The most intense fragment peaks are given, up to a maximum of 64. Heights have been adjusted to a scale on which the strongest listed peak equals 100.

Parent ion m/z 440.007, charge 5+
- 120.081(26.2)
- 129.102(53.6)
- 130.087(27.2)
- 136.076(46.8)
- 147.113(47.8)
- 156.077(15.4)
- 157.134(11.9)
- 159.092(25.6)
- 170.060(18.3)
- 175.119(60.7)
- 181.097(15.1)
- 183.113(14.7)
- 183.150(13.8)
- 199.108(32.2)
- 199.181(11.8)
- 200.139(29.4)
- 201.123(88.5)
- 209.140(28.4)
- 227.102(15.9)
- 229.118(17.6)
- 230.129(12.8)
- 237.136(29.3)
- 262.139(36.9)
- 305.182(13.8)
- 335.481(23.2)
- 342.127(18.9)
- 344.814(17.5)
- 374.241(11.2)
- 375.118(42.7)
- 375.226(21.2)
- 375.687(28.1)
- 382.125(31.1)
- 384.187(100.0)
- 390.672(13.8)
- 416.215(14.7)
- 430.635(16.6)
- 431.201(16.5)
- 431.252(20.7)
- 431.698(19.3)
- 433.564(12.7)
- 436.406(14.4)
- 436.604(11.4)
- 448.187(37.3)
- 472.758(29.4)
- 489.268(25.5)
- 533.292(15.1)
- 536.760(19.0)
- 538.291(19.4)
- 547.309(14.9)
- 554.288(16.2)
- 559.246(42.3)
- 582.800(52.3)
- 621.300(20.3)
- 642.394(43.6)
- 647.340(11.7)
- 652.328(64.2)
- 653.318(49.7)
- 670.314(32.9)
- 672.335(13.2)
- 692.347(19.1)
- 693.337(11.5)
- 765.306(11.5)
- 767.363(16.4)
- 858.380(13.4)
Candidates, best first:
* HNERQDDHGYISREFHR (99%)
PTMs: none | Formula: C92H134N34O30 | Share of listed intensity explained: 21% | Cleavages seen: 8 of 16 | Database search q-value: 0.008 | Source protein: Alpha-crystallin A chain (CRYAA, P02470) | Protein positions: 100-116 | Taxon: Bos taurus | Precursor neutral mass: 2194.999 Da
Marked peaks: 120.081 = imm(F), 136.076 = imm(Y), 175.119 = y1, 230.129 = y3++, 344.814 = b8+++, 390.672 = b6++, 416.215 = y6++, 436.406 = precursor-H2O^5, 436.604 = precursor-NH3^5, 448.187 = b7++, 472.758 = y7++, 554.288 = y8++, 582.800 = y9++

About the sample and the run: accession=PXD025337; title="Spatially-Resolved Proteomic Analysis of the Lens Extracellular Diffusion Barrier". Source species: Bos taurus. Cleavage enzyme: trypsin. Mass spectrometer Q Exactive Plus, fragmentation HCD.